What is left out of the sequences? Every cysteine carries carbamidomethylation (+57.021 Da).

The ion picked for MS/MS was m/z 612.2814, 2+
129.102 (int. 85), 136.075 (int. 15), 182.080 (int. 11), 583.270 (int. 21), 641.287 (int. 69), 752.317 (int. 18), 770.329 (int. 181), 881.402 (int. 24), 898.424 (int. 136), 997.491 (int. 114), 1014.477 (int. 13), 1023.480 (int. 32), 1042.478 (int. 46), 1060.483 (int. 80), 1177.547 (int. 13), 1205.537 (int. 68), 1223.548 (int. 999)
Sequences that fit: {"[Gln->pyro-Glu]-QDVKEERSSY": 0.99}
Calculated monoisotopic mass: 1222.5466 Da | Error: +1.3 ppm | Neutral mass: 1222.548 Da | Residues whose order the peaks leave open: Q1-D2, E6-S9
Fragment matches: 182.080: y1, 641.287: y5, 770.329: y6, 898.424: y7, 997.491: y8, 583.270: b5, 1042.478: b9, 752.317: y6-H2O, 881.402: y7-NH3, 1014.477: a9, 1223.548: parent, 136.075: Y immonium

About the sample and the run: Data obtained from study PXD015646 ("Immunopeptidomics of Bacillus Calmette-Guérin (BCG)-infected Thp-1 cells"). Enzyme: none (no digestion step). MS instrument: Orbitrap Fusion Lumos.